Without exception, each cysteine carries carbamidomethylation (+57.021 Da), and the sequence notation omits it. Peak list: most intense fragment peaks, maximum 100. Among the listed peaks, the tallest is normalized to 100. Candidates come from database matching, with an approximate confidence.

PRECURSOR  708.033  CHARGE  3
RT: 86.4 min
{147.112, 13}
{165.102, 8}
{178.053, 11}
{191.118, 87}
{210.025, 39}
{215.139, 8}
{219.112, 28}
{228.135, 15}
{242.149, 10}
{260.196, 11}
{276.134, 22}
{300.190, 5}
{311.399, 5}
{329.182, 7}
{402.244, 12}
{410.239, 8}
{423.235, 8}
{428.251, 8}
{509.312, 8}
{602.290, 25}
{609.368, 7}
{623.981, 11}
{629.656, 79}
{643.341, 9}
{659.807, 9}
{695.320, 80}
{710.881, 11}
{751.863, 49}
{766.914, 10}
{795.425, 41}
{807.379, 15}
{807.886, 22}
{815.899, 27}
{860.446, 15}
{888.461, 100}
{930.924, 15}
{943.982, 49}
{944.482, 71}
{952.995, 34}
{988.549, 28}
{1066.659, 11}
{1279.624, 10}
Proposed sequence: AFQGEGLDSTKHEITFTLK
ID confidence: confident, 99%
Bonds covered: 9 of 18
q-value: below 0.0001
From protein: Fatty acid-binding protein homolog 1 (lbp-1, Q20223)
Location: 92-110
Taxon: Caenorhabditis elegans
Neutral mass: 2121.077 Da
Fragment assignments: 147.112 [y1], 260.196 [y2], 609.368 [y5], 988.549 [y8], 766.914 [y13²⁺], 795.425 [y14²⁺], 888.461 [y16²⁺], 219.112 [b2], 807.886 [b15²⁺], 943.982 [y17-NH3²⁺], 191.118 [a2], 944.482 [y17-NH3²⁺ 13C]

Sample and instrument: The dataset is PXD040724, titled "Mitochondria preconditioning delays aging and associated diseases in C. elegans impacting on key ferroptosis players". Species sampled: Caenorhabditis elegans. Digestion of the proteins employed trypsin. Instrument | Q Exactive.